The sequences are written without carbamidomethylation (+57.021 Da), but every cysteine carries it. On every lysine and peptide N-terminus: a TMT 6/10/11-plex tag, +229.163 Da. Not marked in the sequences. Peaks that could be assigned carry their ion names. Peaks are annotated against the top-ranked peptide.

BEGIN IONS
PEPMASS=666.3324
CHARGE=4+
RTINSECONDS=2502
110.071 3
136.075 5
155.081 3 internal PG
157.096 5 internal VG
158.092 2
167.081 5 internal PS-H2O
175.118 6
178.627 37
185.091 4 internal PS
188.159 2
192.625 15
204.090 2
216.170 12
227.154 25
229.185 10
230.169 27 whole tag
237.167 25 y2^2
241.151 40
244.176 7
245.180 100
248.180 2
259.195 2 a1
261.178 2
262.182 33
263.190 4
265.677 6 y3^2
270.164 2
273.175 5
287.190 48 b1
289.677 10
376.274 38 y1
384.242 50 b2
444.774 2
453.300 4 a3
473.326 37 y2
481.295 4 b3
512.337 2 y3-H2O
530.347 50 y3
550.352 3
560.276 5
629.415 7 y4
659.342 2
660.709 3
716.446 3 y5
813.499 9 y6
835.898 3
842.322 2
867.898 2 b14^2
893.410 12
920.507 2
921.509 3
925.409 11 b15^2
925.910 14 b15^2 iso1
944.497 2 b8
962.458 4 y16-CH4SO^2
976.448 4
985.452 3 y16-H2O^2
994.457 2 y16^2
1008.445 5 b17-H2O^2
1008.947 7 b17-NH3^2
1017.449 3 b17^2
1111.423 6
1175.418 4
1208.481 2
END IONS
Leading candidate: GPPPPPGDENREM(ox)DDPSVGPK [0.99]
Modified residues: oxidation on M13
Formula: C108[13C]8H182N28[15N]2O39S
Calculated mass: 2661.3110 Da
Mass error: -4.0 ppm
Matched intensity: 50%
Bonds covered: 12 of 20
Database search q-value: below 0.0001
Protein: Splicing factor 3B subunit 2 (Sf3b2, Q3UJB0)
Residues: 231-251
Measured neutral mass: 2661.300 Da

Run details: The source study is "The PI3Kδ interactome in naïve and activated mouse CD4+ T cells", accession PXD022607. This sample is of Mus musculus origin. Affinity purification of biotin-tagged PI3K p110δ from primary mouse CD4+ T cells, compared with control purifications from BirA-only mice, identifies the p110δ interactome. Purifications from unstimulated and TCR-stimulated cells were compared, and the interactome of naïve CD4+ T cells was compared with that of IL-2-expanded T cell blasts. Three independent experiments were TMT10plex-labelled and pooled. Conditions of this sample: material: CD4+ T cell blasts; extract: streptavidin affinity purification; mixed: p110δ-AviTag vs control pull-down, unstimulated vs TCR-stimulated. The peptides result from digestion with trypsin. Fragmentation by HCD; spectra measured on Q Exactive Plus.